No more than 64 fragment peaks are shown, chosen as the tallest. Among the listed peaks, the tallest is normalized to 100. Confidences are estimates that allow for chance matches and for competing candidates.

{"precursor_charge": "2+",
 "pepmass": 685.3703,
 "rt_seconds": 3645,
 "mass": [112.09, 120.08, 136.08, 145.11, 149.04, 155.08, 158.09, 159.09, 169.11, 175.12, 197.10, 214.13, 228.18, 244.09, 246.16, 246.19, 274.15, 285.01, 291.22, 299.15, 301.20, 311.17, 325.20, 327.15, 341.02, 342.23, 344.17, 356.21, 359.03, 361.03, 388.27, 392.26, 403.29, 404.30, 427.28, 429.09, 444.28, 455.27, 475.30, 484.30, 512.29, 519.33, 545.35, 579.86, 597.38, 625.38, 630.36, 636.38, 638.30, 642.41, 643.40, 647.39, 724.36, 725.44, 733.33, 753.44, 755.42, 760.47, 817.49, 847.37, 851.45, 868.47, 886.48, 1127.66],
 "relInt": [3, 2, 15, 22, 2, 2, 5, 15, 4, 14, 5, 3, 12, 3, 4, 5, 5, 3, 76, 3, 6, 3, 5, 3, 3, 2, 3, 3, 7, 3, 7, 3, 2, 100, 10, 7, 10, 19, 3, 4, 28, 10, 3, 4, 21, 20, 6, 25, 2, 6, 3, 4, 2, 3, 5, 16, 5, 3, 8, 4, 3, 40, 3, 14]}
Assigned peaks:
145.11 intact tag
244.09 internal QD
291.22 y1
404.30 y2
455.27 b3-H3PO4
512.29 b4-H3PO4
519.33 y3
545.35 y7^2+
579.86 y8-H3PO4^2+
625.38 b5-H3PO4
630.36 y4-NH3
636.38 p-H3PO4^2+
647.39 y4
753.44 b6-H3PO4
760.47 y5
817.49 y6
868.47 b7-H3PO4
Best candidate: [Acetyl]-AS[Phospho]K[iTRAQ4plex]GLQDLK[iTRAQ4plex]
Confidence in the match: 0.99
Other candidates: none close
Calculated monoisotopic mass: 1368.7258 Da | Precursor mass error: +0.2 ppm | Share of listed intensity explained: 60% | Bond coverage: 7 of 8 | Observed mass: 1368.726 Da

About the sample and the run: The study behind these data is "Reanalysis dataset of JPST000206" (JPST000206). The sample was taken from Homo sapiens. Quantitative phosphoproteomics comparing a metastatic clone of the colorectal cancer cell line HCT116 with its non-metastatic parent clone. The sample: strain: HCT116; material: cells; extract: IMAC phosphopeptide enrichment; itraq mix: metastatic clone (116, 117) and non-metastatic parent clone (114, 115). enzyme=trypsin. Mass spectrometer used: LTQ Orbitrap Velos.